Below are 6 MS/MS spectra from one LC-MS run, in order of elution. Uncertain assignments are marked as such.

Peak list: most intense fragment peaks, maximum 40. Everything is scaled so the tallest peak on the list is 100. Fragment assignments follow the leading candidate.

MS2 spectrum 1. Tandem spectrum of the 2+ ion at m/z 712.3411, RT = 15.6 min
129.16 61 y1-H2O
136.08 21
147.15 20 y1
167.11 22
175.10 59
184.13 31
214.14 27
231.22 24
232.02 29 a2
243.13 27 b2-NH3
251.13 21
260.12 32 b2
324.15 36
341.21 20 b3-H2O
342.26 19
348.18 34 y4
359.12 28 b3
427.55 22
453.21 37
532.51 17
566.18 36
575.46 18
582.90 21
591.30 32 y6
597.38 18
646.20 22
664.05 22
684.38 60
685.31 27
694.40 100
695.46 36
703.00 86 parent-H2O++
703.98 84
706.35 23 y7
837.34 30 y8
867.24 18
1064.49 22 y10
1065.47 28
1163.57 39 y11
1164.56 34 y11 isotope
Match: QMVNLMDKDGSGK via the M+1 peak, 95%
Mods: none | Measured neutral mass: 1422.668 Da (M+1 peak) | Stretches of unproven order: Q1-M2, N4-L5, K8-D9, G10-G12

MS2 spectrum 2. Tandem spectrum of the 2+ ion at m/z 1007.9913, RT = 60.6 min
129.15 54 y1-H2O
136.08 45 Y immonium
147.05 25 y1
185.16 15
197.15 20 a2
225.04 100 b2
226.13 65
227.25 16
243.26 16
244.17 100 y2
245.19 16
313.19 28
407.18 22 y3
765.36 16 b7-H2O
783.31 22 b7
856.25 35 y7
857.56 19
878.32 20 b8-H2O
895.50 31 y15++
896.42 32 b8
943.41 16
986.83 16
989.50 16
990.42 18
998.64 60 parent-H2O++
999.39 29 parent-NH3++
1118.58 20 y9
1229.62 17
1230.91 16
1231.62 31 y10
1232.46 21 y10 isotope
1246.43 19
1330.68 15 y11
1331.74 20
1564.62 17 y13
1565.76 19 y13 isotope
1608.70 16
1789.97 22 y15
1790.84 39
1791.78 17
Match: HSPQSFVIFDSYQAYPK via the M+1 peak, 99%
Mods: none | Measured neutral mass: 2013.968 Da (M+1 peak) | Stretches of unproven order: H1-S2, P3-Q4, S5-F6, F9-D10, S11-A14

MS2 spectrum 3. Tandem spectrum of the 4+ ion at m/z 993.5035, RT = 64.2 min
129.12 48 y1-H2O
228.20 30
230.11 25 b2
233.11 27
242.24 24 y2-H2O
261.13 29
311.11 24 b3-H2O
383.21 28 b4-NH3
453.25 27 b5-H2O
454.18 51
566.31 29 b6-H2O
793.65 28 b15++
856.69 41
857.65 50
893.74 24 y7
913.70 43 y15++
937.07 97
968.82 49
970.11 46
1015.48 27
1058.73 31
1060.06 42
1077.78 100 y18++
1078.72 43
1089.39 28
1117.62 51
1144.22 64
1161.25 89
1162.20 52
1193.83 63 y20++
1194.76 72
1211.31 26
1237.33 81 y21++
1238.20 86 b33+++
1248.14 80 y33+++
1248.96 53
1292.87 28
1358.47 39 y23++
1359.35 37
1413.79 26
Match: QTVAALQATN[Deamidated]EQNQSTMSLQLGQIQQHKDQYNLLK, 20%; else QTVAALQATNEQN[Deamidated]QSTMSLQLGQIQQHKDQYNLLK, 20%; else QTVAALQ[Deamidated]ATNEQNQSTMSLQLGQIQQHKDQYNLLK, 10%; else QTVAALQATNEQNQ[Deamidated]STMSLQLGQIQQHKDQYNLLK, 10%; else another sequence or form, 40%
The peaks do not settle the modification site.
Measured neutral mass: 3969.985 Da

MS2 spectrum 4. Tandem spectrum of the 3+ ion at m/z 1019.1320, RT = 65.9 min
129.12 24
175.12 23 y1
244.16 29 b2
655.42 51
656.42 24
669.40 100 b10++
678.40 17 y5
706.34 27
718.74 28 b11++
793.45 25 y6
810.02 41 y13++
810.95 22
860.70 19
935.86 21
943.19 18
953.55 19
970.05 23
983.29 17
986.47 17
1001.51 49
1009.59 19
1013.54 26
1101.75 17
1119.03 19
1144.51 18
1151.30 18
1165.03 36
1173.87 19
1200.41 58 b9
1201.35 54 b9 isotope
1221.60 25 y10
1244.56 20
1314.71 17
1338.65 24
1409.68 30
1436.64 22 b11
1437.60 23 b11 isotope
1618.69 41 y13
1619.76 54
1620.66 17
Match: SREYWDYEAHVPNWGNQEDYQLVR via the M+1 peak, 90%
Mods: none | Measured neutral mass: 3054.374 Da (M+1 peak) | Stretches of unproven order: S1-R2, E3-A9, P12-W14, G15-E18, Y20-V23

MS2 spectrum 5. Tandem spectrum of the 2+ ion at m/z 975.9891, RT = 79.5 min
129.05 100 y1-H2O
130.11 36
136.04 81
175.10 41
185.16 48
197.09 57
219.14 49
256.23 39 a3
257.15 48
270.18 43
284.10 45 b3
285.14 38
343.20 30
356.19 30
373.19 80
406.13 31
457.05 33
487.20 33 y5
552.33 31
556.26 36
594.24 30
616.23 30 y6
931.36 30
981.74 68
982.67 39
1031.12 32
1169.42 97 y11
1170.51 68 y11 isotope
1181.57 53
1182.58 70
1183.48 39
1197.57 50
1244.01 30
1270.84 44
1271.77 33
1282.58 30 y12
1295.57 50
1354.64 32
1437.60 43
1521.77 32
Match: GPEVDVAIPDVELEGPEGK via the M+1 peak, 65%; else another sequence or form, 35%
Measured neutral mass: 1949.964 Da (M+1 peak)

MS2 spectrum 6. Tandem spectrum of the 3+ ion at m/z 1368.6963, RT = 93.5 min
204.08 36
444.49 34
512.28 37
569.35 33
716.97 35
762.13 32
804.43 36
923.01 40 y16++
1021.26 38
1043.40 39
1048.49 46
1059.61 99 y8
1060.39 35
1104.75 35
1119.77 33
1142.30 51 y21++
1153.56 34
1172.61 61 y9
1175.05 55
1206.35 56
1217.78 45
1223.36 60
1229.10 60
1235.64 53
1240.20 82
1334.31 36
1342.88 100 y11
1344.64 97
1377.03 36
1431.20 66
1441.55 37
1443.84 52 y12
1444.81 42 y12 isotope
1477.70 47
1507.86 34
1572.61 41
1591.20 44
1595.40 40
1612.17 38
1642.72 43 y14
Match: TIPAQSQPAVLQPSVDSTPQAAAMAAQTGLLQQQEELER via the M+1 peak, 35%; else TIPAQ[Deamidated]SQPAVLQPSVDSTPQAAAMAAQTGLLQQQEELER, 20%; else another sequence or form, 45%
The extra dalton could be deamidation or an isotope peak.
Measured neutral mass: 4103.067 Da (M+1 peak)

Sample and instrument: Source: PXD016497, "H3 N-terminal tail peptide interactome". The sample was taken from Xenopus laevis. Streptavidin beads carrying biotinylated H3.3 tail peptides incubated with interphase or mitotic egg extracts, washed, on-bead trypsin/LysC digestion, C18 StageTip desalting; RSLCnano nanoLC coupled to an Orbitrap Fusion Tribrid; Sequest HF search (Proteome Discoverer). Recorded for this sample: material: egg extract; extract: biotinylated H3.3 N-terminal tail peptide pull-down, streptavidin beads. The digestion used trypsin. These are HCD spectra. Low-resolution MS/MS; allow 0.5 m/z on fragment masses.